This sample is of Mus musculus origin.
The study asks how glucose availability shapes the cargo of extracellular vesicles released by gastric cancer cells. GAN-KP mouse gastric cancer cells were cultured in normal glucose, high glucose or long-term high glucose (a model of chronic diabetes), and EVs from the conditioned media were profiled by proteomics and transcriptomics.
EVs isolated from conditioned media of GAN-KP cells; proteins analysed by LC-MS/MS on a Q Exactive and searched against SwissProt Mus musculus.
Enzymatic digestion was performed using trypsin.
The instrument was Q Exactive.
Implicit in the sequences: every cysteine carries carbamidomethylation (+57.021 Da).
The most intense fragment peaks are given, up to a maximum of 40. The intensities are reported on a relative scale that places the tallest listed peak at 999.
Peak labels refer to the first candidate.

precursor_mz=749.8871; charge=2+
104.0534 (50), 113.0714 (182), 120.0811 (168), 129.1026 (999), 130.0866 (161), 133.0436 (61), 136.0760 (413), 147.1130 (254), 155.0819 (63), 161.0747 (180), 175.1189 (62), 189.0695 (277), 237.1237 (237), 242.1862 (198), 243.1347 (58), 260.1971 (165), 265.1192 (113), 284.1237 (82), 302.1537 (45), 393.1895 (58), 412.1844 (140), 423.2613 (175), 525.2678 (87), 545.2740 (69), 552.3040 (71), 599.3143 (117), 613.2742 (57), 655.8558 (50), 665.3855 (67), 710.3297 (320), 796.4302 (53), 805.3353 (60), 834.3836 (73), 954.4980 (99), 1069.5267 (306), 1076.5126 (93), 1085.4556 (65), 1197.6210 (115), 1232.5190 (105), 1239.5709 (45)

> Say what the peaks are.
- 147.1130: y1
- 260.1971: y2
- 423.2613: y3
- 552.3040: y4
- 665.3855: y5
- 796.4302: y6
- 954.4980: y8
- 1069.5267: y9
- 1197.6210: y10
- 599.3143: y10^2+
- 655.8558: y11^2+
- 189.0695: b2
- 302.1537: b3
- 545.2740: b5
- 834.3836: b8
- 1076.5126: b10
- 1239.5709: b11
- 129.1026: y1-H2O
- 130.0866: y1-NH3
- 242.1862: y2-H2O
- 161.0747: a2
- 243.1347: int LE
- 104.0534: imm M
- 136.0760: imm Y

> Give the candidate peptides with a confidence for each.
GMLKDSAMLEYLK [confident]